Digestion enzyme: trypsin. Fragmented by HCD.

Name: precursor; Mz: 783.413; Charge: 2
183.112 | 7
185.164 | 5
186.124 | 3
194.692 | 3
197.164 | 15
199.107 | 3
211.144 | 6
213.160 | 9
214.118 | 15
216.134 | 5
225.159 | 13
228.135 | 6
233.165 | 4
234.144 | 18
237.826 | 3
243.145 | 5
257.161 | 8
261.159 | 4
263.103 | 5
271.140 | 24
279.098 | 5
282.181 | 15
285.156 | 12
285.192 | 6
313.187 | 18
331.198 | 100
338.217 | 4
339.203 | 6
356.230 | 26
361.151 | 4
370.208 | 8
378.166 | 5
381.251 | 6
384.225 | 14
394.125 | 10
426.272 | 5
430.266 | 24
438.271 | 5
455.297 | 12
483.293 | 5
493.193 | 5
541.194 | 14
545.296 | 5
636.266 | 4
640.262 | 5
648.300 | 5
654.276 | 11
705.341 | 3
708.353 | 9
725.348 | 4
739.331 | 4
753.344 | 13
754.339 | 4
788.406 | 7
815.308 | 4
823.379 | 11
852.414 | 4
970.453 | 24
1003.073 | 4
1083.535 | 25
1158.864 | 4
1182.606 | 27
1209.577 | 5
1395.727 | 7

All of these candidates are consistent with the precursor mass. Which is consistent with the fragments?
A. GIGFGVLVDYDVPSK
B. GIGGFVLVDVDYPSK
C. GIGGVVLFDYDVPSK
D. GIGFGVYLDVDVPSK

C. How many b and y ions match? 8 for A, 7 for B, 14 for C and 6 for D.

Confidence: 99%
Peak identities: 185.164 -> VL-28 internal | 213.160 -> VL internal | 214.118 -> GGV internal | 216.134 -> y2-18 | 228.135 -> b3 | 233.165 -> LF-28 internal | 234.144 -> y2 | 257.161 -> a4 | 261.159 -> LF internal | 263.103 -> FD internal | 279.098 -> DY internal | 285.156 -> b4 | 313.187 -> y3-18 | 331.198 -> y3 | 356.230 -> a5 | 378.166 -> YDV internal | 384.225 -> b5 | 394.125 -> DYD internal | 430.266 -> y4 | 455.297 -> a6 | 483.293 -> b6 | 493.193 -> DYDV internal | 541.194 -> FDYD internal | 545.296 -> y5 | 708.353 -> y6 | 823.379 -> y7 | 970.453 -> y8 | 1083.535 -> y9 | 1182.606 -> y10 | 1395.727 -> y13